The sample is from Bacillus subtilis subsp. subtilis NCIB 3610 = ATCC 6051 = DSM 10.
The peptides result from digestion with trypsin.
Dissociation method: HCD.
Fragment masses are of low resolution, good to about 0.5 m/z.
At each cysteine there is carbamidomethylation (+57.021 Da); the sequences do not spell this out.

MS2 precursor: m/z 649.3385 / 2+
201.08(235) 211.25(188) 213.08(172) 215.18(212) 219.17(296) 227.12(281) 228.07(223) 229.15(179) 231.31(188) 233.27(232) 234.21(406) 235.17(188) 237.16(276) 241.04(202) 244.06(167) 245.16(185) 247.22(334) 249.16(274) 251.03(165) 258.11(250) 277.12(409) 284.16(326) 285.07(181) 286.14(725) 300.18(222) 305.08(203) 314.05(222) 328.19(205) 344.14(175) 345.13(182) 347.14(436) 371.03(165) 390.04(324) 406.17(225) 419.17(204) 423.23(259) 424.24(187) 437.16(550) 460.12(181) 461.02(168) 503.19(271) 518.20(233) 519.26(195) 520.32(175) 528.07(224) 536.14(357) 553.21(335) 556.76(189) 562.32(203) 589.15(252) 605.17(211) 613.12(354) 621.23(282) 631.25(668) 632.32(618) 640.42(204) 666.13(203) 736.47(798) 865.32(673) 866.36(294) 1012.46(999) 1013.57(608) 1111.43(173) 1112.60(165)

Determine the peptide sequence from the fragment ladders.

Precursor m/z 649.3385, charge 2+, neutral mass 1296.662 Da.

y ions, from the C-terminus, starting at water plus a proton (19.018):
y2 234.21: +215.19 = perhaps K/Q + S, or N + T (order unknown)
y3 347.14: +112.93 = L/I
y4 460.12: +112.98 = L/I
y5 589.15: +129.03 = E
y6 736.47: +147.32 = F
y7 865.32: +128.85 = E
y8 1012.46: +147.14 = F
y9 1111.43: +98.97 = V
Difference between MH+ and the last y ion: 186.24 = perhaps W, or A + D, or E + G, or S + V (order unknown)

b series, read from the N-terminus, starting from a proton (1.007):
b ion 286.14: +285.13 = perhaps E + R, or V + W (order unknown)
b ion 562.32: +276.18 = perhaps E + F, or E + M(+15.99), or L/I + Y (order unknown)

Reading, N- to C-terminus: [186.24 Da]VFEFELL[215.19 Da] (unresolved stretches are given as masses). Leu and Ile weigh the same, so both are written L.

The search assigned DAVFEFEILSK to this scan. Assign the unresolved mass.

186.24 Da is DA, whose residues add up to 186.064.
215.19 Da is SK, whose residues add up to 215.127.
Calculated mass 1296.660 Da; observed 1296.662 Da.

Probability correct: 0.99
Assignments: y8 (1012.46), y6 (736.47), b3 (286.14), y7 (865.32), y8 13C (1013.57), y3 (347.14), y2 (234.21), y7 13C (866.36), y5 (589.15), a3 (258.11), precursor-H2O²⁺ (640.42), b5 (562.32), y4 (460.12), y9 (1111.43)